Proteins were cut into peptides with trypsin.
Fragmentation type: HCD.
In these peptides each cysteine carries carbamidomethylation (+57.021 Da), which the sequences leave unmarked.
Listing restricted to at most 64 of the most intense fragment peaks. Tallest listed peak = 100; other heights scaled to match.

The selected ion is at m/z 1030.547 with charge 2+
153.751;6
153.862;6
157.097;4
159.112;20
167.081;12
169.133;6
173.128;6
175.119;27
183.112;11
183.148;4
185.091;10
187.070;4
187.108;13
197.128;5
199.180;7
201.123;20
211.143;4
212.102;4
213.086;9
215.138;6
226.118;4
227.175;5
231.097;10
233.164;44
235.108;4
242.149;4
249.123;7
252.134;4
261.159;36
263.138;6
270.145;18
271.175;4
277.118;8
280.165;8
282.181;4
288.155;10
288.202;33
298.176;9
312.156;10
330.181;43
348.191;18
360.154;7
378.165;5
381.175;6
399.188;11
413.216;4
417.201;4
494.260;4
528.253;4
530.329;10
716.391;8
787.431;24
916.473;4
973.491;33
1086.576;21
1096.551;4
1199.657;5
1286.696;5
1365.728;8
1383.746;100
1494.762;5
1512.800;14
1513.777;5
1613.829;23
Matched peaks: internal-PS-CO = 157.097, internal-SV-CO = 159.112, internal-PS-H2O = 167.081, internal-LS-CO = 173.128, y1 = 175.119, internal-LS-H2O = 183.112, internal-PS = 185.091, internal-GE = 187.070, internal-SV = 187.108, internal-LL-CO = 199.180, internal-LS = 201.123, internal-TE-H2O = 213.086, internal-LL = 227.175, internal-TE = 231.097, a2 = 233.164, b2 = 261.159, internal-SVT-H2O = 270.145, y2-NH3 = 271.175, internal-PSL-H2O = 280.165, internal-SVT = 288.155, y2 = 288.202, internal-PSL = 298.176, b3-H2O = 330.181, b3 = 348.191, y4 = 530.329, y6 = 716.391, y7 = 787.431, y8 = 916.473, y9 = 973.491, y10 = 1086.576, y11 = 1199.657, y12 = 1286.696, y13-H2O = 1365.728, y13 = 1383.746, y14 = 1512.800, y15 = 1613.829
Top hit: FLSVTEPSLLGEAGELEIR
Estimated probability: 99%
Chemical formula: C92H150N22O31; Monoisotopic mass: 2059.0837 Da; Explained intensity: 81%; Bond coverage: 15 of 18; Neutral mass: 2059.079 Da; Order not fixed by the main ion series: F1-L2, G14-E15, L16-E17